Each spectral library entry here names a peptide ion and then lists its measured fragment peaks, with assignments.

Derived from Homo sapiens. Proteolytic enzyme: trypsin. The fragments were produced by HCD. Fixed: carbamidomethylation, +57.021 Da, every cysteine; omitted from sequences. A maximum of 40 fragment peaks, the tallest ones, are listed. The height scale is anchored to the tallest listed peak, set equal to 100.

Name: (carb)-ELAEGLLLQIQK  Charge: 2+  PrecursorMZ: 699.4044
```text
129.102   14 <y1-H2O>
130.086   11 <y1-NH3>
145.061   19 <a1>
147.113   18 <y1>
173.056   100 <b1>
185.129   12 <int(LA)>
201.087   13 <int(AE)>
201.123   30
234.145   12
240.134   8
242.150   21 <int(LQ)>
257.161   11 <y2-H2O>
258.108   17 <int(AEG)>
258.145   29 <a2>
268.129   7 <b2-H2O>
275.171   17 <y2>
284.197   15 <int(GLL)>
286.140   91 <b2>
298.139   9
314.172   10 <int(LAE)>
355.234   13 <int(LLQ)>
357.177   42 <b3>
371.192   16 <int(LAEG)>
388.255   31 <y3>
395.227   9
397.280   8 <int(GLLL)>
486.220   12 <b4>
498.304   7 <y4-H2O>
499.287   15 <y4-NH3>
508.314   7
516.314   27 <y4>
543.241   37 <b5>
629.398   30 <y5>
656.326   14 <b6>
742.483   23 <y6>
912.588   38 <y8>
1023.626   7 <y9-H2O>
1041.631   18 <y9>
1112.668   12 <y10>
1167.645   11
```
Estimated confidence: high, 99%

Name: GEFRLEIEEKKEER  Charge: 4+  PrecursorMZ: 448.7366
```text
124.039   14
129.102   59
141.066   52
159.076   63 <a2>
175.119   25 <y1>
187.071   24 <b2>
215.139   11 <int(LE-CO)>
240.134   18
243.133   9 <int(LE)>
287.149   11
304.161   38 <y2>
336.687   11 <y5-NH3 2+>
345.200   30 <y5 2+>
400.716   33 <y6-H2O 2+>
409.721   16 <y6 2+>
415.210   11
433.203   48 <y3>
465.236   33 <y7-H2O 2+>
474.242   15 <y7 2+>
486.934   10 <y11 3+>
490.239   10 <b4>
518.308   10
528.291   9
529.953   14
530.285   18
530.785   20 <y8 2+>
535.957   100 <y12 3+>
546.302   37 <int(EFRL)>
561.298   77 <y4>
572.968   15
651.852   9 <y10 2+>
657.333   13
659.386   16
689.393   29 <y5>
732.365   14 <b6>
760.434   10
788.428   32
818.436   17 <y6>
889.475   13
917.471   23
```
Estimated confidence: high, 99%

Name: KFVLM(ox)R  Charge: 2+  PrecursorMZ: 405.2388
```text
110.072   3
120.081   8 <Imm-F>
129.102   74
143.118   7
149.023   2
158.093   2 <y1-NH3>
166.061   3
175.119   11 <y1>
219.149   3 <int(FV-CO)>
231.149   14
235.119   7
241.129   3
246.156   6
247.143   3 <int(FV)>
251.150   2
258.158   7 <b2-H2O>
259.144   8 <b2-NH3>
276.171   6 <b2>
305.127   3 <y2-NH3>
316.838   3
322.154   3 <y2>
349.189   8
354.213   2
357.229   3 <b3-H2O>
358.215   2 <b3-NH3>
364.726   21
371.240   14 <y3-CH4SO>
373.239   20 <precursor-CH4SO 2+>
396.725   18 <precursor-NH3 2+>
435.238   15 <y3>
470.308   53 <b4-H2O>
474.754   5
534.306   47 <y4>
599.289   4
617.377   100 <y5-CH4SO>
627.360   5
681.375   57 <y5>
691.358   3
698.361   4
811.441   5
```
Estimated confidence: high, 99%